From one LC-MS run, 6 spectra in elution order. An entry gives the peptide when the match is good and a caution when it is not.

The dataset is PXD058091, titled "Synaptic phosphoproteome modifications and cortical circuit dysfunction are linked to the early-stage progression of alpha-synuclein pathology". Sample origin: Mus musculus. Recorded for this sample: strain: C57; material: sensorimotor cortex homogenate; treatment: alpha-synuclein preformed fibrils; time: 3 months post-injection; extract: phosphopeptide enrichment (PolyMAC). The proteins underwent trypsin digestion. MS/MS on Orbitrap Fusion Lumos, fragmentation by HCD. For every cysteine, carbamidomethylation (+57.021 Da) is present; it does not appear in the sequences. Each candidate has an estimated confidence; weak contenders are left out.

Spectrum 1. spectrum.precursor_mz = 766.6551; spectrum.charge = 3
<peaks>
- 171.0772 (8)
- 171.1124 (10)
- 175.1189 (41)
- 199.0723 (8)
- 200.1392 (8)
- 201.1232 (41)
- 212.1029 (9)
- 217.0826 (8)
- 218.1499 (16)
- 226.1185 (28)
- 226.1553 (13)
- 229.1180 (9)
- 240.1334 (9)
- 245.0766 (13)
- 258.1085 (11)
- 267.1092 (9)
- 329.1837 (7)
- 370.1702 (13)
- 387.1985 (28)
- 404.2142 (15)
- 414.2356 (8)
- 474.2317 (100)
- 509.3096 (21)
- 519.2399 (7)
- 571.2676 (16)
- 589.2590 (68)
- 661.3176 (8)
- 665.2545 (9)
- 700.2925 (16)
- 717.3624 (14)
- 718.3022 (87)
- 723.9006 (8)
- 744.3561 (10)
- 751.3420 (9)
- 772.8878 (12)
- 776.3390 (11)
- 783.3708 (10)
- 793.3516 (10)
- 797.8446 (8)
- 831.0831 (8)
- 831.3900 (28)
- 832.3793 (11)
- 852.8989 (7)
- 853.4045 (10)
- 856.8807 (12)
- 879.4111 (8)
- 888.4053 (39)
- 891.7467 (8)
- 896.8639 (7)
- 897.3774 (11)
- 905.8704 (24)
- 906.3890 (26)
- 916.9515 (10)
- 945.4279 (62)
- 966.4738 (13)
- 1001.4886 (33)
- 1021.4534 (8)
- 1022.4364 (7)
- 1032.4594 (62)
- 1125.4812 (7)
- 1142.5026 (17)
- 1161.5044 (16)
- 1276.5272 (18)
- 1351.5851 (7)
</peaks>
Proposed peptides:
1) DLKGPS(+79.97)SQEDESGGLEDSPDR (50%)
2) DLKGPSS(+79.97)QEDESGGLEDSPDR (45%)
These differ only in where the modification sits.
Assignments (top candidate):
<peaks>
- 171.0772 (8) <?>
- 171.1124 (10) <internal GL>
- 175.1189 (41) <y1>
- 199.0723 (8) <internal ES-H2O>
- 200.1392 (8) <?>
- 201.1232 (41) <a2>
- 212.1029 (9) <?>
- 217.0826 (8) <internal ES>
- 218.1499 (16) <?>
- 226.1185 (28) <?>
- 226.1553 (13) <?>
- 229.1180 (9) <b2>
- 240.1334 (9) <?>
- 245.0766 (13) <internal ED>
- 258.1085 (11) <internal QE>
- 267.1092 (9) <?>
- 329.1837 (7) <?>
- 370.1702 (13) <y3-NH3>
- 387.1985 (28) <y3>
- 404.2142 (15) <?>
- 414.2356 (8) <b4>
- 474.2317 (100) <y4>
- 509.3096 (21) <?>
- 519.2399 (7) <?>
- 571.2676 (16) <?>
- 589.2590 (68) <y5>
- 661.3176 (8) <?>
- 665.2545 (9) <?>
- 700.2925 (16) <y6-H2O>
- 717.3624 (14) <?>
- 718.3022 (87) <y6>
- 723.9006 (8) <?>
- 744.3561 (10) <?>
- 751.3420 (9) <?>
- 772.8878 (12) <?>
- 776.3390 (11) <?>
- 783.3708 (10) <?>
- 793.3516 (10) <?>
- 797.8446 (8) <?>
- 831.0831 (8) <?>
- 831.3900 (28) <y7>
- 832.3793 (11) <?>
- 852.8989 (7) <?>
- 853.4045 (10) <?>
- 856.8807 (12) <?>
- 879.4111 (8) <?>
- 888.4053 (39) <y8>
- 891.7467 (8) <?>
- 896.8639 (7) <?>
- 897.3774 (11) <?>
- 905.8704 (24) <?>
- 906.3890 (26) <?>
- 916.9515 (10) <?>
- 945.4279 (62) <y9>
- 966.4738 (13) <?>
- 1001.4886 (33) <?>
- 1021.4534 (8) <?>
- 1022.4364 (7) <?>
- 1032.4594 (62) <y10>
- 1125.4812 (7) <?>
- 1142.5026 (17) <?>
- 1161.5044 (16) <y11>
- 1276.5272 (18) <y12>
- 1351.5851 (7) <?>
</peaks>

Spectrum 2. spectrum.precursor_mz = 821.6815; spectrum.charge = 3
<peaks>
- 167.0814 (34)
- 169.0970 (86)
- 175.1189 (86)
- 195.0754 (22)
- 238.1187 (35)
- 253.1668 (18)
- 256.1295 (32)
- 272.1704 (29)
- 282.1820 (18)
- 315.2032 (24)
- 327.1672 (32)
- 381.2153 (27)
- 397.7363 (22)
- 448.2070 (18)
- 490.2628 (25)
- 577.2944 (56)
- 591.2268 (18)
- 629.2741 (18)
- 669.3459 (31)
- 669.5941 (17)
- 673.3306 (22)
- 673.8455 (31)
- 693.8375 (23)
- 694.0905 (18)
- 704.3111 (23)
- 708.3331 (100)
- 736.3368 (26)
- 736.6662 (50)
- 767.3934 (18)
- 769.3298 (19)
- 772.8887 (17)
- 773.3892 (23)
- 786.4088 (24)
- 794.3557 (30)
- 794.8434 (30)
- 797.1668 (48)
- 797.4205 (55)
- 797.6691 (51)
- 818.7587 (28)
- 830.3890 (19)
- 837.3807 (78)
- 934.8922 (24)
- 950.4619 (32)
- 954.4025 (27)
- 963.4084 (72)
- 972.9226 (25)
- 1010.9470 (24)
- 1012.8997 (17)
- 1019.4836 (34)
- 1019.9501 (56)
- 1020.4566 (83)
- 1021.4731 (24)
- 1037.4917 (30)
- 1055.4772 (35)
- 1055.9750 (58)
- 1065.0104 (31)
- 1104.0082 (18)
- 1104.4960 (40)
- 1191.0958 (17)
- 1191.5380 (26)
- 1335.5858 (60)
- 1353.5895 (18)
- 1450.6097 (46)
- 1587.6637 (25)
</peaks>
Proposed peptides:
1) ASPALGSGHHDGSGDS(+79.97)LEMSSLDR (55%)
2) ASPALGSGHHDGS(+79.97)GDSLEMSSLDR (40%)
These differ only in where the modification sits.
Assignments (top candidate):
<peaks>
- 167.0814 (34) <?>
- 169.0970 (86) <?>
- 175.1189 (86) <y1>
- 195.0754 (22) <?>
- 238.1187 (35) <b3-H2O>
- 253.1668 (18) <?>
- 256.1295 (32) <b3>
- 272.1704 (29) <?>
- 282.1820 (18) <internal PAL>
- 315.2032 (24) <?>
- 327.1672 (32) <b4>
- 381.2153 (27) <?>
- 397.7363 (22) <?>
- 448.2070 (18) <?>
- 490.2628 (25) <y4>
- 577.2944 (56) <y5>
- 591.2268 (18) <?>
- 629.2741 (18) <?>
- 669.3459 (31) <?>
- 669.5941 (17) <?>
- 673.3306 (22) <?>
- 673.8455 (31) <?>
- 693.8375 (23) <?>
- 694.0905 (18) <?>
- 704.3111 (23) <?>
- 708.3331 (100) <y6>
- 736.3368 (26) <?>
- 736.6662 (50) <?>
- 767.3934 (18) <?>
- 769.3298 (19) <?>
- 772.8887 (17) <?>
- 773.3892 (23) <?>
- 786.4088 (24) <?>
- 794.3557 (30) <?>
- 794.8434 (30) <?>
- 797.1668 (48) <?>
- 797.4205 (55) <?>
- 797.6691 (51) <?>
- 818.7587 (28) <?>
- 830.3890 (19) <?>
- 837.3807 (78) <y7>
- 934.8922 (24) <y18-H3PO4²⁺>
- 950.4619 (32) <y8>
- 954.4025 (27) <?>
- 963.4084 (72) <y19-H3PO4²⁺>
- 972.9226 (25) <?>
- 1010.9470 (24) <?>
- 1012.8997 (17) <?>
- 1019.4836 (34) <y9-H3PO4>
- 1019.9501 (56) <y20-H3PO4²⁺>
- 1020.4566 (83) <y20-H3PO4²⁺ M+1>
- 1021.4731 (24) <?>
- 1037.4917 (30) <?>
- 1055.4772 (35) <y21-H3PO4²⁺>
- 1055.9750 (58) <y21-H3PO4²⁺ M+1>
- 1065.0104 (31) <?>
- 1104.0082 (18) <?>
- 1104.4960 (40) <?>
- 1191.0958 (17) <?>
- 1191.5380 (26) <y11-H3PO4>
- 1335.5858 (60) <y13-H3PO4>
- 1353.5895 (18) <?>
- 1450.6097 (46) <y14-H3PO4>
- 1587.6637 (25) <y15-H3PO4>
</peaks>

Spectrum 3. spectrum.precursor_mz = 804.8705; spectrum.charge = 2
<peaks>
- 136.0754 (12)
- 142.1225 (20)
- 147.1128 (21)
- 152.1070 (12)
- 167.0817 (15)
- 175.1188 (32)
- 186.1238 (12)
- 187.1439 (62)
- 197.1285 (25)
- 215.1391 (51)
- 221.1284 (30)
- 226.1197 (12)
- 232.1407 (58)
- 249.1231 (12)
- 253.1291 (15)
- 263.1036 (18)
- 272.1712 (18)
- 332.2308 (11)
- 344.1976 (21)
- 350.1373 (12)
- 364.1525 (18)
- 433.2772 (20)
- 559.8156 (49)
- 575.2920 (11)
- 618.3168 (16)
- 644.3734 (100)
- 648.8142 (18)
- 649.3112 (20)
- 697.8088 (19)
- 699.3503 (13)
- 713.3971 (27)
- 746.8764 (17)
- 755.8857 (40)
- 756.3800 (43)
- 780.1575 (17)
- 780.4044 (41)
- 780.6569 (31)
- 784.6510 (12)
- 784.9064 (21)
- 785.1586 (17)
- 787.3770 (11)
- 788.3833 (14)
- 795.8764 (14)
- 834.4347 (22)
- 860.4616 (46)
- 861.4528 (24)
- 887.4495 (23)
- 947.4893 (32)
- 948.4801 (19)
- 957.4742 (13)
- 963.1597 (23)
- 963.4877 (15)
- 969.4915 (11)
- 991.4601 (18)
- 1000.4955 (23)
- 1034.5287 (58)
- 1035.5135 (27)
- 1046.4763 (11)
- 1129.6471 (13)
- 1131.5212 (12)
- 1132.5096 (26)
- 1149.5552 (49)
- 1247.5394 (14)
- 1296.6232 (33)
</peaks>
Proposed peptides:
1) LTFDSSFS(+79.97)PNTGKK (99%)
Modifications: phosphorylation on S8; Bonds covered: 7 of 13
Assignments:
<peaks>
- 136.0754 (12) <?>
- 142.1225 (20) <?>
- 147.1128 (21) <y1>
- 152.1070 (12) <?>
- 167.0817 (15) <?>
- 175.1188 (32) <?>
- 186.1238 (12) <internal GK>
- 187.1439 (62) <a2>
- 197.1285 (25) <b2-H2O>
- 215.1391 (51) <b2>
- 221.1284 (30) <internal TF-CO>
- 226.1197 (12) <?>
- 232.1407 (58) <?>
- 249.1231 (12) <internal TF>
- 253.1291 (15) <?>
- 263.1036 (18) <internal FD>
- 272.1712 (18) <?>
- 332.2308 (11) <y3>
- 344.1976 (21) <b3-H2O>
- 350.1373 (12) <internal FDS>
- 364.1525 (18) <internal TFD>
- 433.2772 (20) <y4>
- 559.8156 (49) <?>
- 575.2920 (11) <?>
- 618.3168 (16) <?>
- 644.3734 (100) <y6>
- 648.8142 (18) <y12-H3PO4²⁺>
- 649.3112 (20) <y12-H3PO4²⁺ M+1>
- 697.8088 (19) <y12²⁺>
- 699.3503 (13) <y13-H3PO4²⁺>
- 713.3971 (27) <y7-H3PO4>
- 746.8764 (17) <?>
- 755.8857 (40) <p-H3PO4²⁺>
- 756.3800 (43) <?>
- 780.1575 (17) <?>
- 780.4044 (41) <?>
- 780.6569 (31) <?>
- 784.6510 (12) <?>
- 784.9064 (21) <?>
- 785.1586 (17) <?>
- 787.3770 (11) <?>
- 788.3833 (14) <?>
- 795.8764 (14) <p-H2O²⁺>
- 834.4347 (22) <?>
- 860.4616 (46) <y8-H3PO4>
- 861.4528 (24) <?>
- 887.4495 (23) <?>
- 947.4893 (32) <y9-H3PO4>
- 948.4801 (19) <?>
- 957.4742 (13) <?>
- 963.1597 (23) <?>
- 963.4877 (15) <?>
- 969.4915 (11) <?>
- 991.4601 (18) <?>
- 1000.4955 (23) <?>
- 1034.5287 (58) <y10-H3PO4>
- 1035.5135 (27) <?>
- 1046.4763 (11) <?>
- 1129.6471 (13) <?>
- 1131.5212 (12) <?>
- 1132.5096 (26) <y10>
- 1149.5552 (49) <y11-H3PO4>
- 1247.5394 (14) <y11>
- 1296.6232 (33) <y12-H3PO4>
</peaks>

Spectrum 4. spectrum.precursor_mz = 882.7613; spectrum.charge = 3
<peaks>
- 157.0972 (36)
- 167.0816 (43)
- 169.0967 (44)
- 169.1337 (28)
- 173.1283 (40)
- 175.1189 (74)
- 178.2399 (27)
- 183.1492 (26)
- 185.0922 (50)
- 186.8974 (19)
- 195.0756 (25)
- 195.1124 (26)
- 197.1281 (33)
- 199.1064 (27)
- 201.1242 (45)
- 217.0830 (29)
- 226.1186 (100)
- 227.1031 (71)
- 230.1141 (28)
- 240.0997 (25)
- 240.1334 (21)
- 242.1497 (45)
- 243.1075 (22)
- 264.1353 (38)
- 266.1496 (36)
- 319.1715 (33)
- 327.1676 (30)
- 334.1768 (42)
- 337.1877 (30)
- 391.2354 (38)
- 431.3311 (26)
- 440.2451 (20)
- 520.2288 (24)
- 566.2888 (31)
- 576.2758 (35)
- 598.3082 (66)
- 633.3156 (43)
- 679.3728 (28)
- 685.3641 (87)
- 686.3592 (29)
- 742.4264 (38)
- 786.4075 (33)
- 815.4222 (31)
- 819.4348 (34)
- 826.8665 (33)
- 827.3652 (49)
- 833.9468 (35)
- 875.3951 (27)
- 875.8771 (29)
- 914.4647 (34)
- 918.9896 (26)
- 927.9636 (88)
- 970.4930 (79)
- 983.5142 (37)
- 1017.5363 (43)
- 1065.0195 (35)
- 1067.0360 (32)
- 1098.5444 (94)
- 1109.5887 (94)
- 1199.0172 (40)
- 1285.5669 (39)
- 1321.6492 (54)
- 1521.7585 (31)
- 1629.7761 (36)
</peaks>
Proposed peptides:
1) GGGASSPAPVVFTVGS(+79.97)PPSGATPPQSTR (85%)
Modifications: phosphorylation on S16; Bonds covered: 8 of 27
Assignments:
<peaks>
- 157.0972 (36) <?>
- 167.0816 (43) <?>
- 169.0967 (44) <?>
- 169.1337 (28) <?>
- 173.1283 (40) <?>
- 175.1189 (74) <y1>
- 178.2399 (27) <?>
- 183.1492 (26) <?>
- 185.0922 (50) <?>
- 186.8974 (19) <?>
- 195.0756 (25) <?>
- 195.1124 (26) <?>
- 197.1281 (33) <?>
- 199.1064 (27) <?>
- 201.1242 (45) <?>
- 217.0830 (29) <?>
- 226.1186 (100) <?>
- 227.1031 (71) <?>
- 230.1141 (28) <internal GAT>
- 240.0997 (25) <?>
- 240.1334 (21) <?>
- 242.1497 (45) <?>
- 243.1075 (22) <b4>
- 264.1353 (38) <?>
- 266.1496 (36) <internal PAP>
- 319.1715 (33) <?>
- 327.1676 (30) <internal GATP>
- 334.1768 (42) <y6-H2O²⁺>
- 337.1877 (30) <?>
- 391.2354 (38) <?>
- 431.3311 (26) <?>
- 440.2451 (20) <?>
- 520.2288 (24) <?>
- 566.2888 (31) <?>
- 576.2758 (35) <?>
- 598.3082 (66) <y12²⁺>
- 633.3156 (43) <?>
- 679.3728 (28) <?>
- 685.3641 (87) <y6>
- 686.3592 (29) <?>
- 742.4264 (38) <?>
- 786.4075 (33) <y7>
- 815.4222 (31) <?>
- 819.4348 (34) <?>
- 826.8665 (33) <?>
- 827.3652 (49) <?>
- 833.9468 (35) <?>
- 875.3951 (27) <y17-NH3²⁺>
- 875.8771 (29) <?>
- 914.4647 (34) <y9>
- 918.9896 (26) <?>
- 927.9636 (88) <?>
- 970.4930 (79) <?>
- 983.5142 (37) <?>
- 1017.5363 (43) <?>
- 1065.0195 (35) <?>
- 1067.0360 (32) <y21²⁺>
- 1098.5444 (94) <y11>
- 1109.5887 (94) <?>
- 1199.0172 (40) <?>
- 1285.5669 (39) <?>
- 1321.6492 (54) <y14-H3PO4>
- 1521.7585 (31) <y16-H3PO4>
- 1629.7761 (36) <?>
</peaks>

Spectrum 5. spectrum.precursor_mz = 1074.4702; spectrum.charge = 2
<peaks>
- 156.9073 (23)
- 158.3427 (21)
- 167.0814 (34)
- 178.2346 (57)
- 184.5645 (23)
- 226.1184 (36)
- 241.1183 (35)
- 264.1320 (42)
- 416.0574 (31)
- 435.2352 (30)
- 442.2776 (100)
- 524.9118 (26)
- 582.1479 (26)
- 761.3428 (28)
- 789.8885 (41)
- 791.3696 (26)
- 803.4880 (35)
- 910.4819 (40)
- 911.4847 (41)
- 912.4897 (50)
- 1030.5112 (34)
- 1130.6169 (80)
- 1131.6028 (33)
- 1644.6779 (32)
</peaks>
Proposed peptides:
1) DSAPTT(+79.97)PTS(+79.97)PTEFLTPGLR (20%)
2) DSAPT(+79.97)TPTS(+79.97)PTEFLTPGLR (10%)
3) DS(+79.97)APTTPTS(+79.97)PTEFLTPGLR (5%)
4) DS(+79.97)APTT(+79.97)PTSPTEFLTPGLR (5%)
These differ only in where the modification sits.
Assignments (top candidate):
<peaks>
- 156.9073 (23) <?>
- 158.3427 (21) <?>
- 167.0814 (34) <?>
- 178.2346 (57) <?>
- 184.5645 (23) <?>
- 226.1184 (36) <?>
- 241.1183 (35) <?>
- 264.1320 (42) <?>
- 416.0574 (31) <?>
- 435.2352 (30) <?>
- 442.2776 (100) <y4>
- 524.9118 (26) <?>
- 582.1479 (26) <?>
- 761.3428 (28) <?>
- 789.8885 (41) <y14-H3PO4²⁺>
- 791.3696 (26) <?>
- 803.4880 (35) <y7>
- 910.4819 (40) <?>
- 911.4847 (41) <?>
- 912.4897 (50) <?>
- 1030.5112 (34) <?>
- 1130.6169 (80) <y10>
- 1131.6028 (33) <?>
- 1644.6779 (32) <?>
</peaks>

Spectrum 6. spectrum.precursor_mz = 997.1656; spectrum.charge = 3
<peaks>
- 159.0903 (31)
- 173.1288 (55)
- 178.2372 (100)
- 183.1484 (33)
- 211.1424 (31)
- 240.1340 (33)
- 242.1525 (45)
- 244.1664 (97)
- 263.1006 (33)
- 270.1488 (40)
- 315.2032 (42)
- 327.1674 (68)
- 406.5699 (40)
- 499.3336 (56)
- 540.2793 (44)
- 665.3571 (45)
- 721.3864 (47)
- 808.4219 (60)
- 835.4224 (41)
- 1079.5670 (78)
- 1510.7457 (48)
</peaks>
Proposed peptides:
1) LGAPISS(+79.97)GLSDLFDLTSGVGTLSGSYVAPK (15%)
2) LGAPIS(+79.97)SGLSDLFDLTSGVGTLSGSYVAPK (15%)
3) LGAPISSGLSDLFDLTS(+79.97)GVGTLSGSYVAPK (15%)
4) LGAPISSGLSDLFDLT(+79.97)SGVGTLSGSYVAPK (10%)
These differ only in where the modification sits.
Assignments (top candidate):
<peaks>
- 159.0903 (31) <?>
- 173.1288 (55) <?>
- 178.2372 (100) <?>
- 183.1484 (33) <?>
- 211.1424 (31) <?>
- 240.1340 (33) <?>
- 242.1525 (45) <b3>
- 244.1664 (97) <y2>
- 263.1006 (33) <?>
- 270.1488 (40) <?>
- 315.2032 (42) <y3>
- 327.1674 (68) <?>
- 406.5699 (40) <?>
- 499.3336 (56) <?>
- 540.2793 (44) <?>
- 665.3571 (45) <b8-H3PO4>
- 721.3864 (47) <y7>
- 808.4219 (60) <y8>
- 835.4224 (41) <?>
- 1079.5670 (78) <y11>
- 1510.7457 (48) <?>
</peaks>